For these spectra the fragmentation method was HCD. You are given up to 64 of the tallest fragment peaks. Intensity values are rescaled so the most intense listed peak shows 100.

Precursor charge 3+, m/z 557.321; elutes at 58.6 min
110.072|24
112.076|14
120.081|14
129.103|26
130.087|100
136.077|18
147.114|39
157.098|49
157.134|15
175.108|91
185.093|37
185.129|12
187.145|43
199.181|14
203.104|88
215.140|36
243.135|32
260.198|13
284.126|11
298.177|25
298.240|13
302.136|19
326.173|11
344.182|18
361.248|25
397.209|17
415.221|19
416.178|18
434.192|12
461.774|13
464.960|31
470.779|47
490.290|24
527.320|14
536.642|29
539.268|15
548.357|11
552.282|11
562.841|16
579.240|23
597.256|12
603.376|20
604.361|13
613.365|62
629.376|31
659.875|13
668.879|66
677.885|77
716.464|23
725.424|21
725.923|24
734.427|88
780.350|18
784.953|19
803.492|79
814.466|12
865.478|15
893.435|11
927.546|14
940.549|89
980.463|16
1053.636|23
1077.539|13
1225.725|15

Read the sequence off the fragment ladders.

The neutral mass is 1668.941 Da for the 3+ precursor at m/z 557.321.

y ions read from the C-terminal end; the starting point is water plus a proton (19.018):
y1 147.114: +128.096 = K
y2 260.198: +113.084 = L/I
y3 361.248: +101.050 = T
y4 490.290: +129.042 = E
y5 603.376: +113.086 = L/I
y6 716.464: +113.088 = L/I
y7 803.492: +87.028 = S
y8 940.549: +137.057 = H
y9 1053.636: +113.087 = L/I
y11 1225.725: +172.089 = possibly A + T (order not shown)
What is left from the last y ion to MH+: 444.22 = a gap that this step does not resolve

So far the sequence reads {444.22}{172.089}LHSLLETLK, with masses in place of the unread parts. L stands for leucine or isoleucine, which have the same mass.

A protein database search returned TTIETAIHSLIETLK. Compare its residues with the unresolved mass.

Gap 444.22 -> TTIE (444.222)
Gap 172.089 -> TA (172.085)
The whole peptide comes to 1668.930 Da, against 1668.941 measured.

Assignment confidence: very high
Fragment annotation: 147.114 -> y1, 260.198 -> y2, 361.248 -> y3, 490.290 -> y4, 603.376 -> y5, 716.464 -> y6, 803.492 -> y7, 940.549 -> y8, 470.779 -> y8(2+), 1053.636 -> y9, 527.320 -> y9(2+), 562.841 -> y10(2+), 1225.725 -> y11, 613.365 -> y11(2+), 677.885 -> y12(2+), 734.427 -> y13(2+), 784.953 -> y14(2+), 203.104 -> b2, 129.103 -> y1-H2O, 130.087 -> y1-NH3, 461.774 -> y8-H2O(2+), 604.361 -> y11-H2O(2+), 668.879 -> y12-H2O(2+), 725.424 -> y13-H2O(2+), 725.923 -> y13-NH3(2+), 185.093 -> b2-H2O, 298.177 -> b3-H2O, 175.108 -> a2, 157.134 -> int AI-CO, 185.129 -> int AI, 187.145 -> int TI-CO, 215.140 -> int TI, 243.135 -> int IE, 284.126 -> int ETA-H2O, 302.136 -> int ETA, 326.173 -> int TIE-H2O, 344.182 -> int TIE, 415.221 -> int IETA, 110.072 -> imm H